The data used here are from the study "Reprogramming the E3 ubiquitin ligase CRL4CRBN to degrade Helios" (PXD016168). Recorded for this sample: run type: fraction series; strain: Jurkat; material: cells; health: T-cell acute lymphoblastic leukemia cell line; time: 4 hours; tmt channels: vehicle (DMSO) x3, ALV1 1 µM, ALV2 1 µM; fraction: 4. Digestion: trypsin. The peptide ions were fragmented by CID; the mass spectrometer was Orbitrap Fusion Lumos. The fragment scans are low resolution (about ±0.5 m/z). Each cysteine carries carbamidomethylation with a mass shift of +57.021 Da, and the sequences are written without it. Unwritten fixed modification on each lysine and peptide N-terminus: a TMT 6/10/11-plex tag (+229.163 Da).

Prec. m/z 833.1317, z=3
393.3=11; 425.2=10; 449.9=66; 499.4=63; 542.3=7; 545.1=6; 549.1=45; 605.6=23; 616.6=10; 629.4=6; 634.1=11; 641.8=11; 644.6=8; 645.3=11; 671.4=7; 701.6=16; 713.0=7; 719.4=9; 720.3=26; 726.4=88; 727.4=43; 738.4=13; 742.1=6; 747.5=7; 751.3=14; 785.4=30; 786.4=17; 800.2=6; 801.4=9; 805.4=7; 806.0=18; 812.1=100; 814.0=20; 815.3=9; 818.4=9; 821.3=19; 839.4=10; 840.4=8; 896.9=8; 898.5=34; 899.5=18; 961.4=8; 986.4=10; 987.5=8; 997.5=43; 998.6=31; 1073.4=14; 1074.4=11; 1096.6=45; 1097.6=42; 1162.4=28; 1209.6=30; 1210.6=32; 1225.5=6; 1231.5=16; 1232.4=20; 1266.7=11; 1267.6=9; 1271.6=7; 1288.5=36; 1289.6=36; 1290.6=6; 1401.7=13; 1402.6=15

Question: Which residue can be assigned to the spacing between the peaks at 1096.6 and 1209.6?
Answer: The difference is 113.0, which corresponds to leucine or isoleucine (L/I), residue mass 113.1.

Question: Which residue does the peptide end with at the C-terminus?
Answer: Residue: arginine (R).

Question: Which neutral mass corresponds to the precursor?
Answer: Applying (m/z − 1.00728) × 3 yields 2496.373 Da.

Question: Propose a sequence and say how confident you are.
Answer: QLAENLVVIGGTSM(ox)LPGFLHR
Confidence: 99%
Could also be: n/a

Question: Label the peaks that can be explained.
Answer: 425.2 is y3, 629.4 is y5, 726.4 is y6, 839.4 is y7, 986.4 is y8, 1073.4 is y9, 1231.5 is y11, 616.6 is y11++, 1288.5 is y12, 645.3 is y12++, 1401.7 is y13, 701.6 is y13++, 751.3 is y14++, 542.3 is b3, 671.4 is b4, 785.4 is b5, 393.3 is b5++, 898.5 is b6, 449.9 is b6++, 997.5 is b7, 499.4 is b7++, 1096.6 is b8, 1209.6 is b9, 605.6 is b9++, 1266.7 is b10, 634.1 is b10++, 713.0 is b12++, 1162.4 is b20++, 1271.6 is y12-NH3, 747.5 is b13-H2O++, 727.4 is y6 isotope, 786.4 is b5 isotope, 899.5 is b6 isotope, 998.6 is b7 isotope, 1074.4 is y9 isotope, 1267.6 is b10 isotope, 1289.6 is y12 isotope

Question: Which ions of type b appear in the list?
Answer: b3, b4, b5, b6, b7, b8, b9, b10, b12 and b20.

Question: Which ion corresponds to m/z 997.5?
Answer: The annotation at m/z 997.5 is b7, which stands for the first 7 residues (QLAENLV), charge 1+.